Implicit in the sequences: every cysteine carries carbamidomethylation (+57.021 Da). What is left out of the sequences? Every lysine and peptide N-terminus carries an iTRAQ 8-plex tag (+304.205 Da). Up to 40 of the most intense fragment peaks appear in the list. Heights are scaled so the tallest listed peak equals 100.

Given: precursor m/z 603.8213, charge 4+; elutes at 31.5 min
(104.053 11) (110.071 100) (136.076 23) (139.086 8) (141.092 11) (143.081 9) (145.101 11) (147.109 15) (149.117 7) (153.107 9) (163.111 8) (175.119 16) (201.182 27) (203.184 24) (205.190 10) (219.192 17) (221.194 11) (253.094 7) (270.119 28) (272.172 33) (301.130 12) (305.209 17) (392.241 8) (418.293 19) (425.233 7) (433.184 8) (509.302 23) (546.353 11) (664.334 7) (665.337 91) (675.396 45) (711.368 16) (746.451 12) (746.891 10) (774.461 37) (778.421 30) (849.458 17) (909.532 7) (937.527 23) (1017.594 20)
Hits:
  STGDLAAAGSMEPSKEPR [firm, 99%]
Modified residues: only the fixed ones
Precursor mass error: -0.6 ppm
Backbone bonds with an ion: 9 of 17
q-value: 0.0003
Precursor neutral mass: 2411.256 Da
Stretches of unproven order: T2-D4, G9-E12, P13-E16
Fragment matches: 104.053 [immonium M], 175.119 [y1], 272.172 [y2], 305.209 [intact tag], 392.241 [b1], 509.302 [y6^2], 665.337 [b4], 711.368 [y10^2], 746.891 [y11^2], 778.421 [b5], 849.458 [b6], 1017.594 [y6]

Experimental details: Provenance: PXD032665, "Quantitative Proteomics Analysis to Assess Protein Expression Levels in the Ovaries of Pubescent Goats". This one is from Capra hircus. Ovarian proteins extracted, trypsin digested, iTRAQ labelled and pooled; Easy-nLC 1200 C18 nano-LC (60 min gradient) coupled to Orbitrap Exploris 480, nano-ESI positive, data-dependent acquisition with HCD. Sample details: strain: Anhui white goat; material: ovary; itraq mix: prepubertal and pubertal ovaries. The proteins underwent trypsin digestion.